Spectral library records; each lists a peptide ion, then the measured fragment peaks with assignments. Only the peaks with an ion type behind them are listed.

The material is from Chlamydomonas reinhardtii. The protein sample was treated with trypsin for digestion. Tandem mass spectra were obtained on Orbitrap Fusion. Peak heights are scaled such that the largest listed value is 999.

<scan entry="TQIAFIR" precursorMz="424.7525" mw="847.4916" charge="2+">
<peak_mz>120.081 158.092 175.119 230.113 271.176 435.271 506.308 619.392 730.425 747.450</peak_mz>
<intensity>841 85 413 381 117 185 703 999 159 84</intensity>
<label>"immonium F" "y1-NH3" "y1" "b2" "y2-NH3" "y3" "y4" "y5" "y6-NH3" "y6"</label>
</scan>
Estimated confidence: 99%